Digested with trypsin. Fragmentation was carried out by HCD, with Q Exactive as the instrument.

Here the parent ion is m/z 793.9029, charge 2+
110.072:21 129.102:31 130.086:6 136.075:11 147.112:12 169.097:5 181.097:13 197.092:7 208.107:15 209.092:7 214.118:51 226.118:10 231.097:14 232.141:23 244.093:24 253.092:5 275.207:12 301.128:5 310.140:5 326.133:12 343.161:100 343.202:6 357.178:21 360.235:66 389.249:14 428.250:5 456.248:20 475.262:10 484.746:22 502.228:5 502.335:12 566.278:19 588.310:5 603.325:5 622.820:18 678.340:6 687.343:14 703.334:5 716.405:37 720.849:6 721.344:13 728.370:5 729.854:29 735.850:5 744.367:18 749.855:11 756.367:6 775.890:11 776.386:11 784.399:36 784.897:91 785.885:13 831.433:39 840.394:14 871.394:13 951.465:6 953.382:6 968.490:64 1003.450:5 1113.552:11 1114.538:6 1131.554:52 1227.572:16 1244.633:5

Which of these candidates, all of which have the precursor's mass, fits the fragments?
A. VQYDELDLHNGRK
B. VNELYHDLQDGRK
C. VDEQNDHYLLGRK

Final answer: B, VNELYHDLQDGRK.

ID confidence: almost certain
Fragment ions: 110.072 = imm. H; 129.102 = y1-H2O; 130.086 = y1-NH3; 136.075 = imm. Y; 147.112 = y1; 197.092 = b2-NH3; 214.118 = b2; 244.093 = internal NE; 253.092 = internal HD; 301.128 = internal YH; 326.133 = b3-NH3; 343.161 = b3; 357.178 = internal NEL; 360.235 = y3; 428.250 = a4; 456.248 = b4; 475.262 = y4; 484.746 = y8^2; 566.278 = y9^2; 603.325 = y5; 622.820 = y10^2; 678.340 = y11-H2O^2; 687.343 = y11^2; 716.405 = y6; 720.849 = b12^2; 728.370 = a6; 735.850 = y12-NH3^2; 744.367 = y12^2; 756.367 = b6; 784.897 = p-H2O^2; 831.433 = y7; 871.394 = b7; 951.465 = y8-NH3; 968.490 = y8; 1113.552 = y9-H2O; 1114.538 = y9-NH3; 1131.554 = y9; 1227.572 = b10; 1244.633 = y10